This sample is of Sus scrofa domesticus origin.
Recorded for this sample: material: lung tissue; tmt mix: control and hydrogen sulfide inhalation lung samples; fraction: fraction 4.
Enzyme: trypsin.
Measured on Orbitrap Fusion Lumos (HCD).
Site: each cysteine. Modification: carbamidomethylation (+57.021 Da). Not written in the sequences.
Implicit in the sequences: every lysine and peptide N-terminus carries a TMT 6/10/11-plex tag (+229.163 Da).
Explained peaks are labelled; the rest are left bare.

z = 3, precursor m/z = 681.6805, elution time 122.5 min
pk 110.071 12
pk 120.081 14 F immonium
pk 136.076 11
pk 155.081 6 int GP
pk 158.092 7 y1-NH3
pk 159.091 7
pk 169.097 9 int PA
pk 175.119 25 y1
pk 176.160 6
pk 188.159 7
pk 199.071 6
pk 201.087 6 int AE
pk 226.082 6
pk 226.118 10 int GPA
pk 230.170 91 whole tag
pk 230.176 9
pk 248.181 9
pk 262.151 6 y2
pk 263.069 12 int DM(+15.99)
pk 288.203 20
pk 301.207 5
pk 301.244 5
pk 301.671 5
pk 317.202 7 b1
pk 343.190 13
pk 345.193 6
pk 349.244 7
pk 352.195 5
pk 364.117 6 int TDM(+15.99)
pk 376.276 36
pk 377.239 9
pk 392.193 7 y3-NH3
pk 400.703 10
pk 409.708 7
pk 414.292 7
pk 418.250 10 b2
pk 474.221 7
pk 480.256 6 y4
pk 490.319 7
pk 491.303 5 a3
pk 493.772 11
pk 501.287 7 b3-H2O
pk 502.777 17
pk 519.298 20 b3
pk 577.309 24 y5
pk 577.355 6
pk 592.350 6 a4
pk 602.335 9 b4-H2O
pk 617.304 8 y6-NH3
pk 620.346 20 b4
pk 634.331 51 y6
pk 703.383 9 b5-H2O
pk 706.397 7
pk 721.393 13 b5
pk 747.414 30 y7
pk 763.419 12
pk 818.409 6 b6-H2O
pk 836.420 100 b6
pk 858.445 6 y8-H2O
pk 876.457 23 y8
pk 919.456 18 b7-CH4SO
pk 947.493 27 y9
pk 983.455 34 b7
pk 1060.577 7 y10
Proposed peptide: STTTTDM(+15.99)IAELGPAFSR
Reliability: 0.99
Observed mass: 2042.020 Da; Residues whose order the peaks leave open: A14-F15